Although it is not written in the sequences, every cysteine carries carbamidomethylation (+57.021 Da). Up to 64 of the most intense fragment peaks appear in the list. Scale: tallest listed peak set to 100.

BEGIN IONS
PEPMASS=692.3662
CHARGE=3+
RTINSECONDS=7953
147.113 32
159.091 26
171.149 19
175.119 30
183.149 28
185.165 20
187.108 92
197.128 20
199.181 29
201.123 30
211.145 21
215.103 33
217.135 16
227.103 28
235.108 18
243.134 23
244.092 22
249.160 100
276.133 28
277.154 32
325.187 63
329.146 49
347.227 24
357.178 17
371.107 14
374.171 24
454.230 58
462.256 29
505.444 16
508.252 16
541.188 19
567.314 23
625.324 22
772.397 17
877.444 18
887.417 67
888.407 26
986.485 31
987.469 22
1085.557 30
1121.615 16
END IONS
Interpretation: YLFPLNEIVVDFYDSLK (confidence 99%)
Mods: none
Monoisotopic mass: 2074.0663 Da
Mass error: +5.0 ppm
Explained intensity: 45%
Backbone bonds with an ion: 10 of 16
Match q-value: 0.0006
Protein: Translation factor GUF1, mitochondrial (GUF1, Q8N442)
Protein positions: 514-530
Species: Homo sapiens
Peak annotations: 147.11 is y1; 347.23 is y3; 462.26 is y4; 625.32 is y5; 772.40 is y6; 887.42 is y7; 986.49 is y8; 1085.56 is y9; 277.15 is b2; 877.44 is b7; 249.16 is a2; 325.19 is int PLN; 357.18 is int LNE; 454.23 is int PLNE; 567.31 is int PLNEI

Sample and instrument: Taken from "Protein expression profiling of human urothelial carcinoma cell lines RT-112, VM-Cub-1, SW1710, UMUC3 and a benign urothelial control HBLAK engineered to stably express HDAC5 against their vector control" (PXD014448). The biological source of the sample is Homo sapiens. Recorded for this sample: strain: SW1710; material: cultured cells; genotype: empty vector control; health: urothelial carcinoma; medium: DMEM GlutaMAX with 10% fetal calf serum. Digestion: trypsin. The mass spectrometer used was Q Exactive, with HCD as the fragmentation method.